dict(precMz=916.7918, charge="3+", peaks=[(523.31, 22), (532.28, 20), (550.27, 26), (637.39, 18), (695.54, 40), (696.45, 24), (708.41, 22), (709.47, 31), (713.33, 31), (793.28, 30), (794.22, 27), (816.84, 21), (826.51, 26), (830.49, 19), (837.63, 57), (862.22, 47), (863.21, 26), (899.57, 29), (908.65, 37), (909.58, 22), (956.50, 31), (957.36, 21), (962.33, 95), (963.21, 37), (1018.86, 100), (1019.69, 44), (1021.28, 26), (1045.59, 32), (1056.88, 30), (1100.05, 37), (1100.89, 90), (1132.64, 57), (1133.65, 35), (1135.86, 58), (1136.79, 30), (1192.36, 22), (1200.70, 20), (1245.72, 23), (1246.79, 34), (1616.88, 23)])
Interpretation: [Acetyl]-SGYEAYLVTHNLLISHAEAVEAYR (prob. 0.60)
Labelled peaks:
637.39	y5+
708.41	y6+
837.63	y7+
908.65	y8+
1045.59	y9+
523.31	y9++
1132.64	y10+
1245.72	y11+
793.28	y14++
862.22	y15++
962.33	y17++
1018.86	y18++
1100.05	y19++
1135.86	y20++
550.27	b5+
713.33	b6+
826.51	b7+
1616.88	b14+
956.50	b17++
1021.28	b18++
1056.88	b19++
532.28	b5-H2O+
909.58	y8+ isotope
1133.65	y10+ isotope

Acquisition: Species: Arabidopsis thaliana. Digested with trypsin. Source instrument: LTQ Orbitrap Velos. Fragment m/z values are accurate only to about 0.5.